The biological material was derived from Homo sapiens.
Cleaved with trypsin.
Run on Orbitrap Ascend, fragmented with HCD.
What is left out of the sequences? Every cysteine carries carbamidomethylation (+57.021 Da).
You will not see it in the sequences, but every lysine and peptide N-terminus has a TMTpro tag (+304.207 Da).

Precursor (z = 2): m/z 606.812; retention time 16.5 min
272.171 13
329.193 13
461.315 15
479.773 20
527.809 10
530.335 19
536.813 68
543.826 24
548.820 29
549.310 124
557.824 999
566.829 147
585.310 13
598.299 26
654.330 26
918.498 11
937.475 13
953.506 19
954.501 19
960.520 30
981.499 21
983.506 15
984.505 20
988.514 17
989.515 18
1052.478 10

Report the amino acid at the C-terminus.
R = arginine.

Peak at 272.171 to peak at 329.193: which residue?
The observed gap, 57.022, agrees with the residue mass of glycine (G), 57.021.

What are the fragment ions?
* 272.171 = y2
* 329.193 = y3
* 461.315 = b1
* 530.335 = b2-H3PO4
* 557.824 = precursor-H3PO4²⁺
* 585.310 = y5
* 598.299 = precursor-NH3²⁺
* 654.330 = y6-H3PO4

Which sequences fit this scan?
RS(ph)QQGPR (prob. 98%)